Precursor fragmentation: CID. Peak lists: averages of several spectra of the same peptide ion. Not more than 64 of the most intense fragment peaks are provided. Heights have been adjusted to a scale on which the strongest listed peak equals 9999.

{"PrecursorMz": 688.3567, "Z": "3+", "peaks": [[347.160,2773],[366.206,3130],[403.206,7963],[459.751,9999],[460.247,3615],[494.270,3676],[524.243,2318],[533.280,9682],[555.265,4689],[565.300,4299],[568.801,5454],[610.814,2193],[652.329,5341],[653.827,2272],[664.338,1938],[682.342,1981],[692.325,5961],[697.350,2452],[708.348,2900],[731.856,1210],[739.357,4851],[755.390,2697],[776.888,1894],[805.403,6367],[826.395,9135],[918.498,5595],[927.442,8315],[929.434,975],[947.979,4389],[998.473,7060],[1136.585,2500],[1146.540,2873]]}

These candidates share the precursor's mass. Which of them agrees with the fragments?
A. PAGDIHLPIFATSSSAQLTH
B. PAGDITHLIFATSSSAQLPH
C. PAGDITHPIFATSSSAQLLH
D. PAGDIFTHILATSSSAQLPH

The answer is B. The b and y ion matches total 2 for A, 18 for B, 5 for C and 13 for D.

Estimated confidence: 0.99
Explained peaks:
m/z 366.206: y3
m/z 403.206: b8++
m/z 459.751: b9++
m/z 460.247: b9++ isotope
m/z 494.270: y4
m/z 533.280: b10++
m/z 555.265: b6
m/z 565.300: y5
m/z 568.801: b11++
m/z 652.329: y6
m/z 653.827: b13-H2O++
m/z 664.338: a7
m/z 682.342: precursor-H2O+++
m/z 692.325: b7
m/z 697.350: b14-H2O++
m/z 739.357: y7
m/z 805.403: b8
m/z 826.395: y8
m/z 918.498: b9
m/z 927.442: y9
m/z 947.979: y18++
m/z 998.473: y10
m/z 1136.585: b11